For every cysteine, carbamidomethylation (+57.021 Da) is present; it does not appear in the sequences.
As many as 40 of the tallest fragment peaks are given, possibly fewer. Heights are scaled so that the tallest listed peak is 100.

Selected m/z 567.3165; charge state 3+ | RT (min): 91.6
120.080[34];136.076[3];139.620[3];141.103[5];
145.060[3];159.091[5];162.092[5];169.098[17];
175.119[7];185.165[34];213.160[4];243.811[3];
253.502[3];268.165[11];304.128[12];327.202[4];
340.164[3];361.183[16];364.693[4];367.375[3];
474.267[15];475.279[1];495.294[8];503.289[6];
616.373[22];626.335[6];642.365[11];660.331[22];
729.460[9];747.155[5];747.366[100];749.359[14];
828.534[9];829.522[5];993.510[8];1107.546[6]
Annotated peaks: 175.119: y1 +R, 361.183: y3 +GE, 474.267: y4 +L, 660.331: y6 +GE, 747.366: y7 +S, 993.510: y9 +FV, 1107.546: y10 +N, 213.160: b2 +LV, 185.165: a2, 141.103: internal-PA-CO, 145.060: internal-SG, 169.098: internal-PA, 268.165: internal-VPA, 327.202: internal-VLN, 495.294: internal-PAVLN, 642.365: internal-PAVLNF, 120.080: Imm-F
Sequences that fit:
- LVPAVLNFVSGELGER	confident, 99%
Protein: Dynein axonemal heavy chain 7 (Dhc36C, A0A6H2EJG3) | Location: 3380-3395 | Protein's organism: Drosophila melanogaster | Stretches of unproven order: L1-V2, P3-L6, F8-V9, G11-E12, G14-E15

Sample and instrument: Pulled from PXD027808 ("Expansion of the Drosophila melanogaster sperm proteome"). The sample was obtained from Drosophila melanogaster. The sample: strain: w1118; material: sperm from seminal vesicles; time: 7 days old; medium: cornmeal medium. Protease for the digest: trypsin. Instrument | Q Exactive.